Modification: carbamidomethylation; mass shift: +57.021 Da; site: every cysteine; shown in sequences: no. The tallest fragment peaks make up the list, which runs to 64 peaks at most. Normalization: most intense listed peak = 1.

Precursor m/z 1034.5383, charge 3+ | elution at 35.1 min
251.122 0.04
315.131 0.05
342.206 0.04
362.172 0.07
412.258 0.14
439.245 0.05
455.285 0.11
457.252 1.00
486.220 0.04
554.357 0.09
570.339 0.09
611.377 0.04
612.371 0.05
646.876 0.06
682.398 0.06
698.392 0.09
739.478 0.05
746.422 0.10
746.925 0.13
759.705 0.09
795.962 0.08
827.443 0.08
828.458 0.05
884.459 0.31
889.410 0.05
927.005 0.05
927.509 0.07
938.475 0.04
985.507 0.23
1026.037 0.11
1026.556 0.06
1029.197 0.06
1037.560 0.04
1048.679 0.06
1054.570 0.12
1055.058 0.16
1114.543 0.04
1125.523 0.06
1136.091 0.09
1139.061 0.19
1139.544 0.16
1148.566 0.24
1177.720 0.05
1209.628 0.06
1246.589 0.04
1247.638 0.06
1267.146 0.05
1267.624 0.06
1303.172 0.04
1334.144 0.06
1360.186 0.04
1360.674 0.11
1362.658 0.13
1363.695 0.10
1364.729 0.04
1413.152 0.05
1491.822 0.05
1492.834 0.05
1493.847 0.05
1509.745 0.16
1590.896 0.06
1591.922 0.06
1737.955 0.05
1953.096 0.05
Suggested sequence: VGLLDADFYGPSVPLMTGLGDKRPVSPDGK [90%]
Modifications: none
Molecular formula: C139H221N35O43S
Calculated monoisotopic mass: 3100.5903 Da
Share of listed intensity explained: 19%
Protein match: Iron-sulfur cluster carrier protein (MXAN_3803, Q1D5T8)
Location: 131-160
Organism: Myxococcus xanthus
Neutral mass: 3100.593 Da
Order taken from the database: V1-L4, D5-A6, S12-V13, P14-K30
Identified fragments:
251.122 0.04 (unassigned)
315.131 0.05 (unassigned)
342.206 0.04 (unassigned)
362.172 0.07 (unassigned)
412.258 0.14 (unassigned)
439.245 0.05 (unassigned)
455.285 0.11 (unassigned)
457.252 1.00 (unassigned)
486.220 0.04 (y5-NH3)
554.357 0.09 (unassigned)
570.339 0.09 (unassigned)
611.377 0.04 (unassigned)
612.371 0.05 (unassigned)
646.876 0.06 (unassigned)
682.398 0.06 (unassigned)
698.392 0.09 (unassigned)
739.478 0.05 (unassigned)
746.422 0.10 (unassigned)
746.925 0.13 (unassigned)
759.705 0.09 (unassigned)
795.962 0.08 (unassigned)
827.443 0.08 (y16-NH3²⁺)
828.458 0.05 (unassigned)
884.459 0.31 (y17²⁺)
889.410 0.05 (unassigned)
927.005 0.05 (unassigned)
927.509 0.07 (unassigned)
938.475 0.04 (unassigned)
985.507 0.23 (unassigned)
1026.037 0.11 (y20²⁺)
1026.556 0.06 (unassigned)
1029.197 0.06 (unassigned)
1037.560 0.04 (unassigned)
1048.679 0.06 (unassigned)
1054.570 0.12 (y21²⁺)
1055.058 0.16 (unassigned)
1114.543 0.04 (unassigned)
1125.523 0.06 (unassigned)
1136.091 0.09 (y22²⁺)
1139.061 0.19 (unassigned)
1139.544 0.16 (unassigned)
1148.566 0.24 (b11)
1177.720 0.05 (unassigned)
1209.628 0.06 (y23²⁺)
1246.589 0.04 (unassigned)
1247.638 0.06 (unassigned)
1267.146 0.05 (y24²⁺)
1267.624 0.06 (unassigned)
1303.172 0.04 (unassigned)
1334.144 0.06 (unassigned)
1360.186 0.04 (y26²⁺)
1360.674 0.11 (unassigned)
1362.658 0.13 (unassigned)
1363.695 0.10 (unassigned)
1364.729 0.04 (unassigned)
1413.152 0.05 (unassigned)
1491.822 0.05 (unassigned)
1492.834 0.05 (unassigned)
1493.847 0.05 (unassigned)
1509.745 0.16 (unassigned)
1590.896 0.06 (unassigned)
1591.922 0.06 (unassigned)
1737.955 0.05 (unassigned)
1953.096 0.05 (unassigned)

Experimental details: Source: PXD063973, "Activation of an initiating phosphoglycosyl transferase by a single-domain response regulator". Species of origin: Myxococcus xanthus DK 1622. Proteins were digested with trypsin. Which instrument and fragmentation? Orbitrap Exploris 480 and HCD.